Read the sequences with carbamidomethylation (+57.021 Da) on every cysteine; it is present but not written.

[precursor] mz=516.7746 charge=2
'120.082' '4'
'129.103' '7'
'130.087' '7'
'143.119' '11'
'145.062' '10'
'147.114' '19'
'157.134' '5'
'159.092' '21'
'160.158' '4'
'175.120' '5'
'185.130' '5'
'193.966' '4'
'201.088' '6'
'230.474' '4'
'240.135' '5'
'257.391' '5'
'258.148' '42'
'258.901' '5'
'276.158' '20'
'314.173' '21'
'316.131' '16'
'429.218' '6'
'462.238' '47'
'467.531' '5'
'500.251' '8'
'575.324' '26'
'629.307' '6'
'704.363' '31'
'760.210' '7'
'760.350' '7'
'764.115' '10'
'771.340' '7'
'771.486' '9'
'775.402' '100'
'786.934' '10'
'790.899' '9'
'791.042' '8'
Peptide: SGIAEIWEK
Probability: 99%
Precursor mass error: +5.7 ppm | Explained intensity: 77% | Bonds covered: 7 of 8 | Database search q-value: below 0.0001 | Order taken from the database: S1-G2
Peak identities: 129.103 -> y1-H2O, 130.087 -> y1-NH3, 145.062 -> b2, 147.114 -> y1, 157.134 -> int. IA-CO, 159.092 -> imm. W, 185.130 -> int. IA, 201.088 -> int. AE, 240.135 -> b3-H2O, 258.148 -> b3, 276.158 -> y2, 314.173 -> int. IAE, 316.131 -> int. WE, 429.218 -> int. EIW, 462.238 -> y3, 500.251 -> int. AEIW, 575.324 -> y4, 704.363 -> y5, 775.402 -> y6

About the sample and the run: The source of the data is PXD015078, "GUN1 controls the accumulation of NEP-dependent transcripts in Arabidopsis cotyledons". Derived from Arabidopsis thaliana. Digested with trypsin. Instrument of acquisition: Q Exactive.